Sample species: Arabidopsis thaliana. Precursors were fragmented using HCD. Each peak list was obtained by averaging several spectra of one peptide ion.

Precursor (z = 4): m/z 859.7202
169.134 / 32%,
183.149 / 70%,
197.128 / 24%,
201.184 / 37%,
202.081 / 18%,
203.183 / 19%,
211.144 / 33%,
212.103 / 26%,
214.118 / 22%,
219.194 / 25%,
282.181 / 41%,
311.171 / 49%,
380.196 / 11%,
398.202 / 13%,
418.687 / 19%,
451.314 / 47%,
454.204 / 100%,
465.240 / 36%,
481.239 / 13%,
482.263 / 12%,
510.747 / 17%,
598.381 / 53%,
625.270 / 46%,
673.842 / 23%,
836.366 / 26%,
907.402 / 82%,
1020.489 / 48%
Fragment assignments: y1 at 451.314 | y2 at 598.381 | b1 at 465.240 | b2 at 625.270 | b4 at 836.366 | b5 at 907.402 | b6 at 1020.489 | int. PIA at 282.181 | int. NPV at 311.171 | int. SNPV at 398.202 | int. PIAAE at 482.263
Rank 1: (itraq8)-C(cam)C(cam)PNAIVNLISNPVNSTVPIAAEVFK(itraq8)
Assignment confidence: 0.90
Monoisotopic mass: 3434.8515 Da; Intensity explained: 48%; Bonds covered: 7 of 25; Taxon: Arabidopsis thaliana; Residues whose order the peaks leave open: P3-N4, V7-V24